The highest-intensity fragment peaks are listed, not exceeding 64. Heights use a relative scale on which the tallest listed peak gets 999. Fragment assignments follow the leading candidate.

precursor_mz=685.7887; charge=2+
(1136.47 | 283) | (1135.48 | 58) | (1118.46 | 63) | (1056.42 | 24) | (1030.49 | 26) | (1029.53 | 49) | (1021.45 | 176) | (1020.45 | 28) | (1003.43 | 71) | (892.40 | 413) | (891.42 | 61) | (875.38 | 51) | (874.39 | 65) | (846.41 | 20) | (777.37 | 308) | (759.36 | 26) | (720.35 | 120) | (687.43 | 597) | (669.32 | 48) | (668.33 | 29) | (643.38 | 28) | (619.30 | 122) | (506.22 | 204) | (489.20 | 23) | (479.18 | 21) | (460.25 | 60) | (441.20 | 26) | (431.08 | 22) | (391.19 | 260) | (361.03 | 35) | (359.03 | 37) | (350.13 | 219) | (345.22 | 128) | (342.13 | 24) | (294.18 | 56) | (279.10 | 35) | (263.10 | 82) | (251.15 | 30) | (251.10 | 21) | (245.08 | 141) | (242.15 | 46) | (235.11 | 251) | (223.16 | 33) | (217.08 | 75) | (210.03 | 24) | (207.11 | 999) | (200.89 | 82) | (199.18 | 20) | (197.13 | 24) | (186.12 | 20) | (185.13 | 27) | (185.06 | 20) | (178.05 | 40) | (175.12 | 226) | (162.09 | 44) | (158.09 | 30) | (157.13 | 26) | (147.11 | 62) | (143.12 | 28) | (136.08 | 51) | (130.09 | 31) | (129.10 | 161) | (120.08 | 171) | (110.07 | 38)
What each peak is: y1 +R = 175.12, y3 +SE = 391.19, y4 +D = 506.22, y5 +I = 619.30, y6 +T = 720.35, y7 +G = 777.37, y8 +N(+0.98) = 892.40, y9 +E = 1021.45, y10 +D = 1136.47, b2 +SF = 235.11, b3 +D = 350.13, b4 +E = 479.18, y1-NH3 = 158.09, y4-NH3 = 489.20, y7-H2O = 759.36, y8-H2O = 874.39, y8-NH3 = 875.38, y9-H2O = 1003.43, y10-H2O = 1118.46, a2 = 207.11, internal-SE = 217.08, internal-DE = 245.08, internal-FD = 263.10, Imm-F = 120.08
Call: SFDEN(+0.98)GTIDSER
Confidence: almost certain
Neutral mass: 1369.563 Da

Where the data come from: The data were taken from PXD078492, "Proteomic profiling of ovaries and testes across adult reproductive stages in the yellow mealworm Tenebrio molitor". Taxon: Tenebrio molitor. Gonad proteins digested to peptides; EASY-nLC 1200 with C18 trap and 15 cm analytical column, 120-min gradient, Q Exactive HF, data-dependent acquisition. Protein digestion was performed with trypsin. The instrument in this experiment was Q Exactive HF; ions were fragmented by HCD.